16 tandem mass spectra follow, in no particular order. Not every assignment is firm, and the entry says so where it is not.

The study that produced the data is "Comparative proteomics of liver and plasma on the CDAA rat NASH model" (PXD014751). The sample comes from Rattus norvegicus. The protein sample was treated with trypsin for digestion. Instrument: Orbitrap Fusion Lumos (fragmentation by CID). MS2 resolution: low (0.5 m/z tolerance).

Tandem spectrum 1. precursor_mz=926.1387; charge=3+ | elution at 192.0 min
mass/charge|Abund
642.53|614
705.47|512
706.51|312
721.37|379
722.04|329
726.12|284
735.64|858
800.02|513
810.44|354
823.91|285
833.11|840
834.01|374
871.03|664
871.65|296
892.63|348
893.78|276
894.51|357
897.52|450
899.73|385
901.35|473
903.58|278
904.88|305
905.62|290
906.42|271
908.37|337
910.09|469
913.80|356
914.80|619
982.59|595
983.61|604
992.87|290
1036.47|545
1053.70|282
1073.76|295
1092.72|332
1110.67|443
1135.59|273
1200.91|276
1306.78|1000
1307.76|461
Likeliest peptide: [TMT6plex]-NFTIPDHDNWPVGAGDSSFIK[TMT6plex] at M+1 (confidence 0.45); alternatively [TMT6plex]-NFTIPDHDN[Deamidated]WPVGAGDSSFIK[TMT6plex] (confidence 0.25); alternatively [TMT6plex]-N[Deamidated]FTIPDHDNWPVGAGDSSFIK[TMT6plex] (confidence 0.05)
Observed mass: 2775.394 Da (M+1 peak)
Ions assigned (top candidate): 642.53 b9++, 705.47 b4, 735.64 b10++, 810.44 y5, 897.52 b14++, 982.59 y7, 983.61 b16++, 1053.70 y8, 1092.72 y18++, 1110.67 y9, 1200.91 b20++, 1306.78 y11, 1307.76 y11 13C

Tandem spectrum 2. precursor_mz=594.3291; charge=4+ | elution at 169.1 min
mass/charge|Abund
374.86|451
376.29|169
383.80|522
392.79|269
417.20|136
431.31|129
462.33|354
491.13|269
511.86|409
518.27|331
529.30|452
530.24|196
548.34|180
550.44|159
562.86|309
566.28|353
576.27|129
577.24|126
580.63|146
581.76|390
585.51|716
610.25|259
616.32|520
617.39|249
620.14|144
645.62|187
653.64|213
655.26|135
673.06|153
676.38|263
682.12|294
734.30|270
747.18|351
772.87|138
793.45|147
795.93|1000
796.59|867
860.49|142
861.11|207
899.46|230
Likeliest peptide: [TMT6plex]-IAN[Deamidated]FLDK[TMT6plex]TLDEHTLER (confidence 0.95)
Mass error: -3.1 ppm | Observed mass: 2373.287 Da
Ions assigned: 392.79 y6++, 417.20 y3, 491.13 y10+++, 518.27 y4, 529.30 b3, 530.24 b3 13C, 616.32 y13+++, 653.64 b13+++, 655.26 y5, 673.06 b8-H2O++, 676.38 b4, 682.12 b8++, 734.30 b15+++, 793.45 y11++, 795.93 b10++, 860.49 b11++, 899.46 y7

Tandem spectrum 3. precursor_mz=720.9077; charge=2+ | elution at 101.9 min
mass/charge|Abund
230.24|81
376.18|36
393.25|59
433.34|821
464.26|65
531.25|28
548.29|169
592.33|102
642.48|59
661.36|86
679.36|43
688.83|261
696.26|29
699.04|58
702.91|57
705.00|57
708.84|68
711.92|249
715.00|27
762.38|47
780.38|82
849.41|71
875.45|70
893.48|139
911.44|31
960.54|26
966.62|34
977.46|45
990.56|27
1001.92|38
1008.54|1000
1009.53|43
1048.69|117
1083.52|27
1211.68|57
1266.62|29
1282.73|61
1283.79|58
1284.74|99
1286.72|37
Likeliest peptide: [TMT6plex]-YAQSTLN[Deamidated]GK[TMT6plex] (confidence 0.99)
Mass error: -1.2 ppm | Observed mass: 1439.801 Da
Ions assigned: 376.18 y1, 393.25 b1, 433.34 y2, 464.26 b2, 531.25 y3-NH3, 548.29 y3, 592.33 b3, 661.36 y4, 679.36 b4, 711.92 precursor-H2O++, 780.38 b5, 849.41 y6, 875.45 b6-H2O, 893.48 b6, 960.54 y7-NH3, 977.46 y7, 990.56 b7-H2O, 1008.54 b7, 1009.53 b7 13C, 1048.69 y8

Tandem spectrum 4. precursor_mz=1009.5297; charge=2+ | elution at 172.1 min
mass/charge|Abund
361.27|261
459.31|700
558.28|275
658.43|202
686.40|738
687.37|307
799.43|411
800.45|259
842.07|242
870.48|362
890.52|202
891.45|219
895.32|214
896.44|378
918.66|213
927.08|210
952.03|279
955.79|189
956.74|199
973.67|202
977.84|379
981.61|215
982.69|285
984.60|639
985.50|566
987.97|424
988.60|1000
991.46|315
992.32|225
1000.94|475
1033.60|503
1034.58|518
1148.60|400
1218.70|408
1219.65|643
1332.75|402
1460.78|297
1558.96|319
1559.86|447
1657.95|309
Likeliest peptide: [TMT6plex]-NDVQIAN[Deamidated]PAFIEDSVR (confidence 0.80); alternatively [TMT6plex]-NDVQIANPAFIEDSVR at M+1 (confidence 0.05)
Either deamidation, or the instrument picked a heavier isotope.
Observed mass: 2017.045 Da
Ions assigned (top candidate): 361.27 y3, 459.31 b2, 558.28 b3, 658.43 a4, 686.40 b4, 687.37 b4 13C, 799.43 b5, 800.45 b5 13C, 870.48 b6, 1000.94 precursor-H2O++, 1033.60 y9, 1148.60 y10, 1219.65 y11, 1332.75 y12, 1460.78 y13, 1559.86 y14, 1657.95 b13

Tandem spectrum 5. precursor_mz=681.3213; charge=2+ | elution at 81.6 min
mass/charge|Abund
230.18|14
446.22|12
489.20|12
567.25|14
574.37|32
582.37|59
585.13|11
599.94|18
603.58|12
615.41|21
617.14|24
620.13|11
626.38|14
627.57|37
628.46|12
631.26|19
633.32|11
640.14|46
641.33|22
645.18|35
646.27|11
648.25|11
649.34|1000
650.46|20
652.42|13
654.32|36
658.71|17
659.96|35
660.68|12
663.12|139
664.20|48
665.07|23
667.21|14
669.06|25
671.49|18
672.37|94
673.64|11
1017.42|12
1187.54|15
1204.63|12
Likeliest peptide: no confident match
Observed mass: 1360.628 Da

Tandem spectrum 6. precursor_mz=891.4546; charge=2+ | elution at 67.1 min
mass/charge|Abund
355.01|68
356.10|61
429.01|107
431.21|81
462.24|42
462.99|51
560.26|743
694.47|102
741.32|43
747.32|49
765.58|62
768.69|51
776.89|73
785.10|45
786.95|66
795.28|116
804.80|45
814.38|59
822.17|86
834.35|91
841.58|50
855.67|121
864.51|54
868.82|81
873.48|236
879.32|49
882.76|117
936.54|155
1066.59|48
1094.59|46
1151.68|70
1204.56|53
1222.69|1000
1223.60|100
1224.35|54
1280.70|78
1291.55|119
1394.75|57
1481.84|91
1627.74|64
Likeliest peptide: [TMT6plex]-ASGN[Deamidated]AGSAGGQSGSSK[TMT6plex] (confidence 0.98)
Mass error: -0.6 ppm | Observed mass: 1780.895 Da
Ions assigned: 560.26 b4, 694.47 y5, 741.32 y15++, 747.32 a7, 882.76 precursor-H2O++, 936.54 y8, 1094.59 y10, 1151.68 y11, 1222.69 y12, 1223.60 y12 13C, 1394.75 y14, 1481.84 y15

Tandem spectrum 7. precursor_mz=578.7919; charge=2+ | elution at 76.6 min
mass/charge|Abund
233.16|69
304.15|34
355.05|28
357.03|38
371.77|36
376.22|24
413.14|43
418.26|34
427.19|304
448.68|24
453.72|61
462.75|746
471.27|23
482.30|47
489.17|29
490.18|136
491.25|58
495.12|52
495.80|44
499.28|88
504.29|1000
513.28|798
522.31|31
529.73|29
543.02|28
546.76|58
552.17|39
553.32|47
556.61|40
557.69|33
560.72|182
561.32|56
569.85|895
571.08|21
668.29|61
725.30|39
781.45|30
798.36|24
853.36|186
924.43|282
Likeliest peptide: [TMT6plex]-HDADGQATL (confidence 0.99)
Mass error: -2.6 ppm | Observed mass: 1155.569 Da
Ions assigned: 233.16 y2, 304.15 y3, 427.19 b6++, 462.75 b7++, 471.27 y5-H2O, 482.30 b2, 489.17 y5, 513.28 b8++, 553.32 b3, 569.85 precursor-H2O++, 668.29 b4, 725.30 b5, 853.36 b6, 924.43 b7

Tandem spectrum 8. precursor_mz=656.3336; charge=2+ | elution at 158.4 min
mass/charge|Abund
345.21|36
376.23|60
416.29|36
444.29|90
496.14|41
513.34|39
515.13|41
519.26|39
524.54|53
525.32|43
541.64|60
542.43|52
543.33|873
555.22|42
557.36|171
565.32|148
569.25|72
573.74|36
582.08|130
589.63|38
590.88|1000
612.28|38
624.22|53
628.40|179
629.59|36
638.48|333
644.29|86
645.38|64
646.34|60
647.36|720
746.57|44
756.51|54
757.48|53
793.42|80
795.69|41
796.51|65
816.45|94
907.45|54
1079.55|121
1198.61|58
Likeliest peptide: [TMT6plex]-SVTEFNGDTI (confidence 0.90)
Mass error: -2.3 ppm | Observed mass: 1310.653 Da
Ions assigned: 416.29 b2, 519.26 y5, 628.40 b4-H2O, 629.59 b4-H2O 13C, 647.36 precursor-H2O++, 793.42 b5, 907.45 b6, 1079.55 b8

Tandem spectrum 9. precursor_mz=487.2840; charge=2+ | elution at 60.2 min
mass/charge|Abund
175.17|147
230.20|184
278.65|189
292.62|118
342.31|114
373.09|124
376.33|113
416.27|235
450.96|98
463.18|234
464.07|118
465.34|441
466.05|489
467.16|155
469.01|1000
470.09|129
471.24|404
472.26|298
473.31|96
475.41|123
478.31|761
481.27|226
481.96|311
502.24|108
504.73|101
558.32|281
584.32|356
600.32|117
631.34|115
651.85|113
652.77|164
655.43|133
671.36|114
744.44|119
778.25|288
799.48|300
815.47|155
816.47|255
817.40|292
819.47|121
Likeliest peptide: [TMT6plex]-SVPAAGSR (confidence 0.95)
Mass error: -2.1 ppm | Observed mass: 972.553 Da
Ions assigned: 175.17 y1, 416.27 b2, 478.31 precursor-H2O++, 558.32 y6, 584.32 b4, 655.43 b5, 799.48 b7

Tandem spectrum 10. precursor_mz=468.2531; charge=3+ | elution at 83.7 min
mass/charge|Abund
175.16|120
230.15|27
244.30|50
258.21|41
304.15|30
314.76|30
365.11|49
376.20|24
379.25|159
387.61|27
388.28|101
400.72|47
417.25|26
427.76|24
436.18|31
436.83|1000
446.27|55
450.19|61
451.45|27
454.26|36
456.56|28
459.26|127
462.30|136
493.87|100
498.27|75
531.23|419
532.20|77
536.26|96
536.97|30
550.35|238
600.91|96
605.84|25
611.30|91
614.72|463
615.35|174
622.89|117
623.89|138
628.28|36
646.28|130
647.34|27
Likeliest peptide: [TMT6plex]-RELEDGGLER (confidence 0.99)
Mass error: -2.9 ppm | Observed mass: 1401.737 Da
Ions assigned: 175.16 y1, 304.15 y2, 379.25 b4++ or y7-H2O++, 388.28 y7++, 417.25 y3, 436.83 b5++, 462.30 precursor-H2O+++, 493.87 b7++, 498.27 b2-NH3, 531.23 y5, 532.20 y5 13C, 550.35 b8++, 611.30 b3-NH3, 614.72 b9++, 646.28 y6, 647.34 y6 13C

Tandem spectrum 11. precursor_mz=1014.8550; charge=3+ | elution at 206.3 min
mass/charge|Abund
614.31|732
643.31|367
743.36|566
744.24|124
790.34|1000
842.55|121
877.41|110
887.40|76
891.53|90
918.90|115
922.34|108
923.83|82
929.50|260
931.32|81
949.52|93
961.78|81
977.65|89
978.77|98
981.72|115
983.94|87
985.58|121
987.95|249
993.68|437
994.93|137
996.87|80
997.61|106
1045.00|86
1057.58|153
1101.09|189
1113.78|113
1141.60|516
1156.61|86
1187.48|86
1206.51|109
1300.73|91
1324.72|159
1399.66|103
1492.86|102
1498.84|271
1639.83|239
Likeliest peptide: [TMT6plex]-DQAVFPQN[Deamidated]GLVVSSVDVQSVEPVDQR (confidence 0.95)
Mass error: -2.5 ppm | Observed mass: 3041.543 Da
Ions assigned: 614.31 y5, 643.31 b4, 743.36 y6, 744.24 y6 13C, 790.34 b5, 842.55 y7, 887.40 b6, 929.50 y8, 993.68 b17++, 997.61 b7-H2O, 1057.58 y9 or b18++, 1101.09 b19++, 1141.60 b20-H2O++, 1156.61 y10, 1187.48 b9, 1300.73 b10, 1399.66 b11, 1498.84 b12

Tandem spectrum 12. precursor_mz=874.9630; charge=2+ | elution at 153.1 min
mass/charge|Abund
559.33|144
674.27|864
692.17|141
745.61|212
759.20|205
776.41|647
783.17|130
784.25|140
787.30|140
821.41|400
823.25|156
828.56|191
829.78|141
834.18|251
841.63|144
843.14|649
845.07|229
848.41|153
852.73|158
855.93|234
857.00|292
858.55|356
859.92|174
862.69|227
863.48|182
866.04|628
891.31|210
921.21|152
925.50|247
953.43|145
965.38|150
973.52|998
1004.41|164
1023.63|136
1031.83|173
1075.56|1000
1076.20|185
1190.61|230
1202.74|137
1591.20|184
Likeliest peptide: [TMT6plex]-SLEDALN[Deamidated]QTATVTR (confidence 0.90)
Mass error: -2.3 ppm | Observed mass: 1747.911 Da
Ions assigned: 559.33 b3, 674.27 b4, 745.61 b5, 776.41 y7, 858.55 b6, 866.04 precursor-H2O++, 891.31 y8, 973.52 b7, 1004.41 y9, 1075.56 y10, 1190.61 y11, 1202.74 b9

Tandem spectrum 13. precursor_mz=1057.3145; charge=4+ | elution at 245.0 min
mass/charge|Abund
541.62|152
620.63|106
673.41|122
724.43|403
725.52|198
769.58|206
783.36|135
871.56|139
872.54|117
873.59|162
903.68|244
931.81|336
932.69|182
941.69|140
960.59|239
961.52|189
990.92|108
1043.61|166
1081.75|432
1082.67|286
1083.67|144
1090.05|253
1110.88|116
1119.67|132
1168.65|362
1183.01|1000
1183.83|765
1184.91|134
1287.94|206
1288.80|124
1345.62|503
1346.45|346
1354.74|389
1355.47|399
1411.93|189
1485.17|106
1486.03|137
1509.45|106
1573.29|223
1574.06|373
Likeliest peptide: [TMT6plex]-DQTVSLSPSLFNPEDFK[TMT6plex]PLDPTQ[Deamidated]EPIFPPELLR (confidence 0.45); alternatively [TMT6plex]-DQTVSLSPSLFN[Deamidated]PEDFK[TMT6plex]PLDPTQEPIFPPELLR (confidence 0.20); alternatively [TMT6plex]-DQTVSLSPSLFNPEDFK[TMT6plex]PLDPTQEPIFPPELLR at M+1 (confidence 0.10)
Observed mass: 4225.229 Da
Ions assigned (top candidate): 541.62 y9++, 673.41 b4, 724.43 y6, 725.52 y6 13C, 769.58 y13++, 871.56 y7, 873.59 b6, 903.68 y21+++, 931.81 y16++, 941.69 y22+++, 960.59 b7, 990.92 y23+++, 1081.75 y9, 1082.67 y9 13C, 1110.88 y17++, 1183.01 b17++, 1287.94 b19++, 1345.62 b20++, 1354.74 y21++, 1411.93 y22++, 1485.17 y23++, 1573.29 b24++

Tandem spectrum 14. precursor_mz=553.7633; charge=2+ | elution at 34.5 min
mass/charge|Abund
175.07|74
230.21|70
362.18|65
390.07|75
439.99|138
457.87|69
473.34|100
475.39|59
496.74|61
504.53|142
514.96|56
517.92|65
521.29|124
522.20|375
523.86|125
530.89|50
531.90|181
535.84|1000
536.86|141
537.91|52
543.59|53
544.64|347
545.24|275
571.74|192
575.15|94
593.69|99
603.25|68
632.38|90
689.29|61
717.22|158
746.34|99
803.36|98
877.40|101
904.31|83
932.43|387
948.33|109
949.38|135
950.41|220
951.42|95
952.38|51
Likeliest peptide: [TMT6plex]-C[Carbamidomethyl]NAGGGGER (confidence 0.99)
Mass error: -1.5 ppm | Observed mass: 1105.512 Da
Ions assigned: 175.07 y1, 362.18 a1, 390.07 b1, 475.39 y5, 544.64 precursor-H2O++, 575.15 b3, 603.25 y7, 632.38 b4, 689.29 b5, 717.22 y8, 746.34 b6, 803.36 b7, 932.43 b8

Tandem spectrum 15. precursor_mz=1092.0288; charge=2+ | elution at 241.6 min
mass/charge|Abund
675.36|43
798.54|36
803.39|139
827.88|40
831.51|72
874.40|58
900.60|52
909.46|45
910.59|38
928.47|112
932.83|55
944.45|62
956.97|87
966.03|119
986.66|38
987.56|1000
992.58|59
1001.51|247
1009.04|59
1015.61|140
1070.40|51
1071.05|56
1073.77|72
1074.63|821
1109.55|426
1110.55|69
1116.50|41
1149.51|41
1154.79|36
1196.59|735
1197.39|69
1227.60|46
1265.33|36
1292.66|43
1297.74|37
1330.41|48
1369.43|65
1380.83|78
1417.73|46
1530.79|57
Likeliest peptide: [TMT6plex]-ENMAQALSPDMLATDLAY (confidence 0.90)
Mass error: -2.7 ppm | Observed mass: 2182.043 Da
Ions assigned: 675.36 b4, 803.39 b5, 874.40 b6, 987.56 b7, 1074.63 b8, 1109.55 y10, 1110.55 y10 13C, 1196.59 y11, 1380.83 y13, 1417.73 b11, 1530.79 b12

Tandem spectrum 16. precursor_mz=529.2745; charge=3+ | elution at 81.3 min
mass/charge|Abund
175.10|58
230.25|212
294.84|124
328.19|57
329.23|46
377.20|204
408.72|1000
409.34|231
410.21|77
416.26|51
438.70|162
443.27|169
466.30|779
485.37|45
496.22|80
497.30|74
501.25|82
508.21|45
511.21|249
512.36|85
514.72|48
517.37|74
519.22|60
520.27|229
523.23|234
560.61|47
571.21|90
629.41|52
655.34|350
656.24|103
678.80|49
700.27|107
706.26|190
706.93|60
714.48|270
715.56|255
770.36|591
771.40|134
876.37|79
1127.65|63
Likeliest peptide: [TMT6plex]-VNPDDVEEQRR (confidence 0.99)
Mass error: -2.7 ppm | Observed mass: 1584.802 Da
Ions assigned: 175.10 y1, 230.25 y3++, 294.84 y4++, 408.72 y6++, 443.27 b2, 466.30 y7++, 514.72 y8-H2O++, 571.21 y4-NH3, 629.41 y10++, 655.34 b4, 656.24 b4 13C, 700.27 y5-NH3, 706.26 b10++, 770.36 b5, 771.40 b5 13C, 1127.65 b8